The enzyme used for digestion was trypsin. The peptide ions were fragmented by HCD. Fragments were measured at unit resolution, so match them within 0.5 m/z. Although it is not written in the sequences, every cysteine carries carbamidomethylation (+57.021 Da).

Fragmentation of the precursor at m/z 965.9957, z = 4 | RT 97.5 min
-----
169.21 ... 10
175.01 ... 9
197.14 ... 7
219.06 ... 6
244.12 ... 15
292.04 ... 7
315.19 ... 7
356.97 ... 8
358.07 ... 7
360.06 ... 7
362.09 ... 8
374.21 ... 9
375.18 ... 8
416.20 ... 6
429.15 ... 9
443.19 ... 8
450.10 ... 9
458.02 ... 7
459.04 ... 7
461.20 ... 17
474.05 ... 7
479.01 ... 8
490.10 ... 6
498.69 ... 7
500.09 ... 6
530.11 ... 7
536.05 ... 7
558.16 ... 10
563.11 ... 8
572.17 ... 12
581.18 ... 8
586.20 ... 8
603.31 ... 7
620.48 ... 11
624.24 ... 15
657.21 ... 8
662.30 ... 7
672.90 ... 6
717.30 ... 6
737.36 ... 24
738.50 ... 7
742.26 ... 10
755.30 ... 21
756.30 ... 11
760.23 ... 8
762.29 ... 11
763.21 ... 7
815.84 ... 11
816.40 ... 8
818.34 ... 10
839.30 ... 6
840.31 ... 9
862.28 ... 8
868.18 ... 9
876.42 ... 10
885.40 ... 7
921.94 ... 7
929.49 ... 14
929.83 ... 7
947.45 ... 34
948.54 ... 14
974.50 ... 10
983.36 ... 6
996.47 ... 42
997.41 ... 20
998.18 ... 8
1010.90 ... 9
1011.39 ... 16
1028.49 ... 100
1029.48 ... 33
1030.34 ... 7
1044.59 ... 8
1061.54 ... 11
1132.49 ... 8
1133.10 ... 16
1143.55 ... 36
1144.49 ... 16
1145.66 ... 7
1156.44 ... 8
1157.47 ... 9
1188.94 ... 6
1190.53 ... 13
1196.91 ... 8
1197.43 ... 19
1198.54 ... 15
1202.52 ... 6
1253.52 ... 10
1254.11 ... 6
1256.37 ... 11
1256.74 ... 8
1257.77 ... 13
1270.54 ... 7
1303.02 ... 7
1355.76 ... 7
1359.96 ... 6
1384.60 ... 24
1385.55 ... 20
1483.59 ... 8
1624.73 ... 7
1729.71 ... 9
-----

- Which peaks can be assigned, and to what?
  175.01 y1+ +R, 530.11 y4+ +FAH, 818.34 y6+ +CQ, 1028.49 y8+ +PI, 1156.44 y9+ +K, 1270.54 y10+ +N, 1384.60 y11+ +N, 1483.59 y12+ +V, 742.26 y12++, 815.84 y13++ +F, 1729.71 y14+ +V, 929.49 y15++ +Q, 1010.90 y16++ +Y, 1132.49 y18++ +NE, 1254.11 y20++ +LE, 1303.02 y21++ +V, 197.14 b2+ +VP, 755.30 b7+, 996.47 b9+ +LQ, 1143.55 b10+ +F, 1256.74 b11+ +L, 1355.76 b12+ +V, 461.20 b5-H2O+, 737.36 b7-H2O+, 1197.43 y19++ or y29-H2O+++, 738.50 b7-H2O+ 13C, 756.30 b7+ 13C, 997.41 b9+ 13C, 1029.48 y8+ 13C, 1144.49 b10+ 13C, 1385.55 y11+ 13C

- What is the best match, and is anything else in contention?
  VPGQPFELQFLVLENEYQVFVNNKPICQFAHR
Confidence: 98%